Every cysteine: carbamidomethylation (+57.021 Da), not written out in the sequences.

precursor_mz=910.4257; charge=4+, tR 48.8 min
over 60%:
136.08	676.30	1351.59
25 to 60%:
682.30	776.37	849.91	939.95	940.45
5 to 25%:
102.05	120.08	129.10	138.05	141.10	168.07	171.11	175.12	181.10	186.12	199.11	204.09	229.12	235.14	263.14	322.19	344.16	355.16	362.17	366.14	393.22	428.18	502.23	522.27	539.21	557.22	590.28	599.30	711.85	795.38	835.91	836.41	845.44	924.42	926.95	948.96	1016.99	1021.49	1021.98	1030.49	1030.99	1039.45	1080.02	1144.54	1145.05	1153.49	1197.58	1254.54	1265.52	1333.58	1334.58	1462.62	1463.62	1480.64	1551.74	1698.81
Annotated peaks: 175.12: y1 +R, 322.19: y2 +F, 393.22: y3 +A, 522.27: y4 +E, 682.30: y5 +C, 795.38: y6 +I, 924.42: y7 +E, 1039.45: y8 +D, 1153.49: y9 +N, 1254.54: y10 +T, 1351.59: y11 +P, 676.30: y11(2+), 1480.64: y12 +E, 1333.58: y11-18, 1334.58: y11-17, 1462.62: y12-18, 1463.62: y12-17, 940.45: b16-17(2+), 1021.98: b17-17(2+), 171.11: internal-PT-28, 181.10: internal-PT-18, 199.11: internal-PT, 229.12: internal-VE, 235.14: internal-YV-28, 263.14: internal-YV, 344.16: internal-PTY-18, 355.16: internal-PQE, 362.17: internal-PTY, 428.18: internal-PTND, 502.23: internal-PQEF, 557.22: internal-PTNDE, 590.28: internal-PTYVE, 102.05: imm. E, 120.08: imm. F, 136.08: imm. Y
Match: KLCM[Oxidation]AALKHQPQEFPTYVEPTNDEICEAFR
Estimated probability: 90%
Other candidates: none found
Elemental formula: C159H244N42O50S3; Monoisotopic mass: 3637.7004 Da; Mass error: -7.3 ppm; Bonds covered: 12 of 29; Protein match: Vitamin D-binding protein (GC, Q3MHN5); Species: Bos taurus; Precursor neutral mass: 3637.674 Da

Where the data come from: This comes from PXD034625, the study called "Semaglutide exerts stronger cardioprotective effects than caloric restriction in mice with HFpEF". Source organism: Mus musculus. Aged female mice were fed a high-fat diet with angiotensin II infusion to model HFpEF, then treated with semaglutide, vehicle or pair feeding, and compared with chow controls. Left ventricle and plasma proteomes were measured. Recorded for this sample: material: blood plasma. The sample was digested using trypsin. The fragmentation method was HCD.